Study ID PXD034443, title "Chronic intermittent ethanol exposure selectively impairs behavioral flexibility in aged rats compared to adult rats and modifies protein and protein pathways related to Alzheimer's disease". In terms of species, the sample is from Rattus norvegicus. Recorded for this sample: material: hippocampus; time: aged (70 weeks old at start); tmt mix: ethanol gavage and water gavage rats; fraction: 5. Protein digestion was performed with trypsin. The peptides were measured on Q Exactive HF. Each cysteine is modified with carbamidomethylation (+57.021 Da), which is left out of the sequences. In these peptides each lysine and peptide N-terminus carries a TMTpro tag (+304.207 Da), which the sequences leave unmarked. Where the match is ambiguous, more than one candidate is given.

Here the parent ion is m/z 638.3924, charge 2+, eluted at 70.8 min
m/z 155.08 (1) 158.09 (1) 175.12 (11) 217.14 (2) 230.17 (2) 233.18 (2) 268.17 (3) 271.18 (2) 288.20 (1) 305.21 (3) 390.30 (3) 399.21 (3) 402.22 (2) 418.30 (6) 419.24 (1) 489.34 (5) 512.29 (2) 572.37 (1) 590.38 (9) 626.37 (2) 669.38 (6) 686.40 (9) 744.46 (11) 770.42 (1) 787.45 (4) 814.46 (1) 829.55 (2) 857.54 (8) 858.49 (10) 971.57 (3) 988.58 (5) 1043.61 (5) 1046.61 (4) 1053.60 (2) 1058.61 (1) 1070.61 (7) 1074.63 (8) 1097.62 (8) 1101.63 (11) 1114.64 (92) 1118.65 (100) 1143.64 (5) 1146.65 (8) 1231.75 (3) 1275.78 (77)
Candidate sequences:
  LATPGLMIR (confident, 99%)
Monoisotopic mass: 1274.7705 Da
Precursor mass error: -0.2 ppm
Matched intensity: 41%
Cleavages seen: 7 of 8
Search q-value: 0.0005
Protein match: Sodium/potassium-transporting ATPase subunit beta-2 (Atp1b2, P13638)
Position in protein: 77-85
Marked peaks: 1275.78 is parent; 175.12 is y1; 744.46 is b5; 858.49 is y8; 590.38 is b3; 686.40 is y6; 857.54 is b6; 669.38 is y6-NH3; 418.30 is b1; 988.58 is b7; 489.34 is b2; 787.45 is y7; 399.21 is int(PGLM); 390.30 is a1; 305.21 is tag ion; 268.17 is int(PGL); 271.18 is y2-NH3; 512.29 is int(PGLMI); 402.22 is y3-NH3; 829.55 is a6; 158.09 is y1-NH3; 288.20 is y2; 770.42 is y7-NH3; 419.24 is y3; 572.37 is b3-H2O